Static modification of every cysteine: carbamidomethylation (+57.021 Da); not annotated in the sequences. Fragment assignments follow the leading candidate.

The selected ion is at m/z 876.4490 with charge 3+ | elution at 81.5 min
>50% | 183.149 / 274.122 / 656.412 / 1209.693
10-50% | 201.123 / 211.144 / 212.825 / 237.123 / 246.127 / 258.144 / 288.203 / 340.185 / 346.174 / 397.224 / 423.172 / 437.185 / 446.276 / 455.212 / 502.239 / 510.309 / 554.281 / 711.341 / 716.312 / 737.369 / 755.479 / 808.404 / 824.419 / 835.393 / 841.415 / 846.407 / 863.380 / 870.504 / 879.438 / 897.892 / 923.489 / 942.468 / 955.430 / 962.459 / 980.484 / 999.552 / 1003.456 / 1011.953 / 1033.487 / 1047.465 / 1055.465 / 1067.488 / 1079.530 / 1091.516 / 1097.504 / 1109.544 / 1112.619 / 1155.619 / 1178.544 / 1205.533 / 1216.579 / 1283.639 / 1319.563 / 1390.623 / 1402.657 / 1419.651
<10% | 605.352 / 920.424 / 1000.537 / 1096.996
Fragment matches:
y3 +WIK	446.276
y5 +PI	656.412
y6 +V	755.479
y7 +D	870.504
y8 +E	999.552
y9 +L	1112.619
y10 +P	1209.693
y10^2	605.352
b5	716.312
b6 +F	863.380
b7 +V	962.459
b8 +A	1033.487
b10 +GD	1205.533
b11 +N	1319.563
b19^2	1091.516
a2	237.123
int PLE	340.185
int PIW	397.224
int PLED	455.212
int PIWI	510.309
int PLEDV	554.281
Call: YTWQHFVAGDNVPLEDVPIWIK, very strong
PTMs: none; Theoretical neutral mass: 2626.3220 Da; Precursor error: +1.2 ppm; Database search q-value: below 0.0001; Protein: Caspase family p20 domain-containing protein (DPMN_035546, A0A9D4M9V7); Protein's organism: Dreissena polymorpha; Observed mass: 2626.325 Da

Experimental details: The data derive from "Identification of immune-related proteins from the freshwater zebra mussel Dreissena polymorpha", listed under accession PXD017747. Taxon: Dreissena polymorpha. The study looks for immune proteins of the zebra mussel Dreissena polymorpha by exposing pooled hemolymph ex vivo for 4 h to the protozoan Cryptosporidium parvum or to RNA poly I:C (a virus mimic), against unexposed controls. Hemocytes and plasma were analysed separately by label-free shotgun proteomics, with five replicates per condition and compartment. Proteolysis: trypsin. Run on Q Exactive HF.